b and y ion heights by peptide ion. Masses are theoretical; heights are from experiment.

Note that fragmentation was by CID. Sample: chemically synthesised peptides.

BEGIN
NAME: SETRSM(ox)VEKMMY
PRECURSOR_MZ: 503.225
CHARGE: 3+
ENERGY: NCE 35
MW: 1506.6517
m/z	intensité	attribution
182.081	0.11	y1
217.082	0.09	b2
237.619	0.01	b4(2+)
281.135	0.01	b5(2+)
313.122	0.02	y2
318.130	0.01	b3
354.653	0.02	b6(2+)
400.688	0.02	y6(2+)
404.187	0.03	b7(2+)
444.162	0.01	y3
468.708	0.02	b8(2+)
474.205	0.02	y7(2+)
474.231	0.02	b4
517.721	0.01	y8(2+)
532.756	0.01	b9(2+)
561.263	0.01	b5
572.257	0.02	y4
595.772	0.01	y9(2+)
598.276	0.03	b10(2+)
646.296	1.00	y10(2+)
663.796	0.59	b11(2+)
701.300	0.04	y5
708.298	0.01	b6
710.817	0.02	y11(2+)
800.368	0.02	y6
807.367	0.02	b7
936.409	0.01	b8
1034.436	0.01	y8
END

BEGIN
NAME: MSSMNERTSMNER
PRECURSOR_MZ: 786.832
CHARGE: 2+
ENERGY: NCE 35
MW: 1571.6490
m/z	intensité	attribution
219.080	0.01	b2
304.162	0.06	y2
306.112	0.08	b3
369.166	0.01	y6(2+)
418.204	0.25	y3
418.673	0.25	b7(2+)
437.152	0.03	b4
447.217	0.70	y7(2+)
469.197	0.06	b8(2+)
511.738	0.07	y8(2+)
549.245	0.27	y4
551.195	0.37	b5
568.759	0.16	y9(2+)
578.233	0.02	b10(2+)
634.280	0.24	y10(2+)
636.277	0.52	y5
677.796	0.30	y11(2+)
680.238	0.14	b6
699.776	0.33	b12(2+)
737.325	1.00	y6
836.339	0.19	b7
893.426	0.26	y7
937.387	0.12	b8
1022.468	0.04	y8
1024.419	0.16	b9
1136.511	0.03	y9
1155.459	0.32	b10
1267.552	0.06	y10
1269.502	0.21	b11
1354.584	0.04	y11
1398.545	0.90	b12
1441.616	0.02	y12
END

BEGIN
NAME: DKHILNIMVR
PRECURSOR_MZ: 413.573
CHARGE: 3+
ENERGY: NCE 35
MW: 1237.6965
m/z	intensité	attribution
175.119	0.37	y1
191.098	0.01	b3(2+)
203.118	0.06	y3(2+)
244.129	0.04	b2
259.660	0.04	y4(2+)
274.187	0.18	y2
304.182	0.21	b5(2+)
316.681	0.06	y5(2+)
361.203	0.24	b6(2+)
373.223	0.07	y6(2+)
381.188	0.17	b3
405.228	1.00	y3
417.745	0.01	b7(2+)
429.765	0.02	y7(2+)
483.265	0.17	b8(2+)
494.272	0.21	b4
498.295	0.11	y8(2+)
518.312	0.31	y4
532.800	0.63	b9(2+)
562.342	0.03	y9(2+)
607.356	0.07	b5
632.355	0.27	y5
721.399	0.03	b6
745.439	0.03	y6
834.483	0.01	b7
858.523	0.01	y7
END

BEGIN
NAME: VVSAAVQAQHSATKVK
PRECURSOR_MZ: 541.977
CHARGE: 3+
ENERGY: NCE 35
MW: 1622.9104
m/z	intensité	attribution
199.144	0.05	b2
238.166	0.01	y4(2+)
246.181	0.01	y2
286.176	0.01	b3
317.200	0.01	y6(2+)
357.213	0.01	b4
374.276	0.01	y3
385.730	0.01	y7(2+)
428.250	0.01	b5
449.759	0.01	y8(2+)
485.277	0.01	y9(2+)
496.270	0.01	b10(2+)
527.319	0.01	b6
546.361	0.01	y5
549.307	0.01	y10(2+)
575.304	0.01	b12(2+)
598.841	0.05	y11(2+)
625.828	0.01	b13(2+)
633.393	0.01	y6
634.359	0.06	y12(2+)
655.377	0.01	b7
669.878	0.04	y13(2+)
689.875	0.01	b14(2+)
713.394	1.00	y14(2+)
726.414	0.01	b8
739.410	0.01	b15(2+)
762.928	0.04	y15(2+)
770.452	0.01	y7
854.473	0.01	b9
898.510	0.01	y8
969.548	0.01	y9
1097.606	0.01	y10
END

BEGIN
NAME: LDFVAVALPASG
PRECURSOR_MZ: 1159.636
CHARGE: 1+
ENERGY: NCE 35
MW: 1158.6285
m/z	intensité	attribution
331.161	0.01	y4
376.187	0.01	b3
444.245	0.02	y5
475.255	0.01	b4
515.282	0.01	y6
546.292	0.02	b5
614.351	0.03	y7
645.361	0.05	b6
685.388	0.03	y8
716.398	0.43	b7
784.456	0.08	y9
829.482	1.00	b8
926.535	0.02	b9
931.525	0.01	y10
997.572	0.07	b10
1046.552	0.01	y11
1084.604	0.20	b11
END

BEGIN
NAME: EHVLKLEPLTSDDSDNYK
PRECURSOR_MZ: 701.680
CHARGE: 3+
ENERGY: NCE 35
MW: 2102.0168
m/z	intensité	attribution
240.134	0.01	b4(2+)
267.109	0.11	b2
270.127	0.02	y4(2+)
304.182	0.01	b5(2+)
310.176	0.04	y2
366.177	0.13	b3
371.156	0.02	y6(2+)
424.219	0.09	y3
425.245	0.04	b7(2+)
472.186	0.07	y8(2+)
473.771	0.04	b8(2+)
479.261	0.06	b4
522.709	0.31	y9(2+)
530.313	0.25	b9(2+)
539.246	0.06	y4
579.251	0.06	y10(2+)
580.837	0.29	b10(2+)
607.356	0.08	b5
624.353	0.11	b11(2+)
626.278	0.29	y5
627.778	1.00	y11(2+)
681.867	0.28	b12(2+)
720.440	0.04	b6
739.380	0.09	b13(2+)
741.305	0.33	y6
748.841	0.07	y13(2+)
812.889	0.26	y14(2+)
840.410	0.09	b15(2+)
849.483	0.28	b7
856.332	0.42	y7
897.431	0.05	b16(2+)
918.965	0.89	y16(2+)
943.364	0.80	y8
946.536	0.05	b8
978.963	0.12	b17(2+)
987.494	0.06	y17(2+)
1044.412	0.73	y9
1059.620	0.12	b9
1157.496	0.06	y10
1160.667	0.03	b10
1247.699	0.01	b11
1254.548	0.13	y11
1496.675	0.01	y13
END

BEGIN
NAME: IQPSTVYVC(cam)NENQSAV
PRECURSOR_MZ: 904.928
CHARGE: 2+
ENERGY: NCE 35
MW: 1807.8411
m/z	intensité	attribution
276.155	0.01	y3
404.214	0.02	y4
426.235	0.02	b4
518.257	0.01	y5
527.282	0.04	b5
626.351	0.52	b6
647.299	0.05	y6
761.342	0.07	y7
789.414	0.35	b7
888.483	1.00	b8
921.373	0.38	y8
1020.441	0.30	y9
1048.513	0.12	b9
1183.505	0.50	y10
1282.573	0.13	y11
1291.599	0.06	b11
1383.621	0.03	y12
1405.642	0.03	b12
1533.700	0.02	b13
1620.732	0.01	b14
END

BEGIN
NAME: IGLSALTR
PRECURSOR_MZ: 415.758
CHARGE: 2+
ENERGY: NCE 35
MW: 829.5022
m/z	intensité	attribution
171.113	0.19	b2
175.119	0.04	y1
230.648	0.01	y4(2+)
274.164	0.01	y5(2+)
276.167	0.14	y2
284.197	0.24	b3
330.706	0.29	y6(2+)
359.216	0.02	y7(2+)
371.229	0.14	b4
389.251	0.32	y3
442.266	0.14	b5
460.288	0.42	y4
547.320	1.00	y5
555.350	0.07	b6
656.398	0.02	b7
660.404	0.52	y6
717.425	0.52	y7
END